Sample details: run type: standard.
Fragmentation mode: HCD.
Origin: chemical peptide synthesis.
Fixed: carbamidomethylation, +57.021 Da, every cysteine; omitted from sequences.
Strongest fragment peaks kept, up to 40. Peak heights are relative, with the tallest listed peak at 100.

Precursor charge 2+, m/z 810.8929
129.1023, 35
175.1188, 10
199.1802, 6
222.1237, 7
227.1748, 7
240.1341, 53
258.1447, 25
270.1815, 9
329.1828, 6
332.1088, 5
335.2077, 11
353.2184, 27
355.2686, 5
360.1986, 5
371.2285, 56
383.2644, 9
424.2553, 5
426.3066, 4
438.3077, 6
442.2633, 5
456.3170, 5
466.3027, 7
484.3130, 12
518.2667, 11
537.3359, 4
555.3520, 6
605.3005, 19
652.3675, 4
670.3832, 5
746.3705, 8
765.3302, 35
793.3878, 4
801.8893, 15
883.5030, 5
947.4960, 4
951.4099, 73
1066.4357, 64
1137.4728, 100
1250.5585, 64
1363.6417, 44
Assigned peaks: [(175.12, "y1"), (360.20, "y3"), (518.27, "y5"), (605.30, "y6"), (765.33, "y7"), (951.41, "y8"), (1066.44, "y9"), (1137.47, "y10"), (1250.56, "y11"), (1363.64, "y12"), (746.37, "y13 2+"), (258.14, "b2"), (371.23, "b3"), (484.31, "b4"), (555.35, "b5"), (670.38, "b6"), (240.13, "b2-H2O"), (353.22, "b3-H2O"), (466.30, "b4-H2O"), (537.34, "b5-H2O"), (652.37, "b6-H2O"), (456.32, "a4"), (801.89, "p-H2O 2+"), (199.18, "internal-LL-CO"), (227.17, "internal-LL"), (355.27, "internal-KLL"), (426.31, "internal-KLLA")]
Call: EKLLADWCSGTANR - confident
Calculated monoisotopic mass: 1619.7726 Da | Precursor mass error: -0.8 ppm | Share of listed intensity explained: 86% | Measured neutral mass: 1619.771 Da | Order taken from the database: G10-T11, A12-N13